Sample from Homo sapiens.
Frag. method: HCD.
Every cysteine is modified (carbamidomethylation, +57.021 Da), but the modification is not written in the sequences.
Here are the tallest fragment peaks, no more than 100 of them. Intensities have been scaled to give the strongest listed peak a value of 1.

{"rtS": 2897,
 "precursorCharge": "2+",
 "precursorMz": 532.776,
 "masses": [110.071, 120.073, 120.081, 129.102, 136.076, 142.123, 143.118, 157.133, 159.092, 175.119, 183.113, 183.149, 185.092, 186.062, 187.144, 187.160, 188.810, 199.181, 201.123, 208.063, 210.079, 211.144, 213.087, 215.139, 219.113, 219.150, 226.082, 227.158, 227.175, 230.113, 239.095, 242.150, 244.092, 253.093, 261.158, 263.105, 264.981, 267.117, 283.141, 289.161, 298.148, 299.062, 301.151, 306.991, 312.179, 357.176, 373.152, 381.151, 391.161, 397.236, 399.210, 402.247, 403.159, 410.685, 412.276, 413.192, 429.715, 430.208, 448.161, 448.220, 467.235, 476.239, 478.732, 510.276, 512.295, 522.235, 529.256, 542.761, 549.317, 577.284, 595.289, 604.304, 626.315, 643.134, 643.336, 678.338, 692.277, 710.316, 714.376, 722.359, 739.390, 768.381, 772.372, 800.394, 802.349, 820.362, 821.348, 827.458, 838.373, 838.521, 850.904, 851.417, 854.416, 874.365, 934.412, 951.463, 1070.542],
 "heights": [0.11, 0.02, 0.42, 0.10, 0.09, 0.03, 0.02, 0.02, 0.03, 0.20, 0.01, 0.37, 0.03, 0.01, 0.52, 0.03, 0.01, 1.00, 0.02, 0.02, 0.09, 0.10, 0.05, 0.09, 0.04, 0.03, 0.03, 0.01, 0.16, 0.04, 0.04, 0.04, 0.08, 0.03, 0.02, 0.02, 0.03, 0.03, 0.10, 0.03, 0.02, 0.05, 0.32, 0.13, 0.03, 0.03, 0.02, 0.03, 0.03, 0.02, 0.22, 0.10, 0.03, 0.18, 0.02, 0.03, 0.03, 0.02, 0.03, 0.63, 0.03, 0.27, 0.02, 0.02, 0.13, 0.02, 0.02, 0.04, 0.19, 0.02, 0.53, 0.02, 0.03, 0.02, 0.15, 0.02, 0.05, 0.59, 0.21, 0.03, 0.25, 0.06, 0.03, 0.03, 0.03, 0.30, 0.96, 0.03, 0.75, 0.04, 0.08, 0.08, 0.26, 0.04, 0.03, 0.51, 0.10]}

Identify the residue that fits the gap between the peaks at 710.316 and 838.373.
For a gap of 128.057, the match is glutamine (Q), with residue mass 128.059.

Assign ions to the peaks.
mz,ion
175.12,y1
448.22,y3
595.29,y4
298.15,y4(2+)
710.32,y5
838.37,y6
951.46,y7
476.24,y7(2+)
227.18,b2
430.21,y3-18
577.28,y4-18
820.36,y6-18
821.35,y6-17
410.69,y6-18(2+)
467.24,y7-18(2+)
199.18,a2
244.09,internal QD
357.18,internal LQD
120.08,imm. F
159.09,imm. W

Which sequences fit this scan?
  LLQDFWSR (probable)

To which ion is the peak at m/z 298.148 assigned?
That's y4(2+) at m/z 298.148, in other words the last 4 residues (FWSR), charge 2+.

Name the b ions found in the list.
b2.

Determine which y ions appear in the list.
y1, y3, y4, y5, y6 and y7.

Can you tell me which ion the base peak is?
m/z 199.181, ion a2, the first 2 residues (LL), charge 1+, minus CO.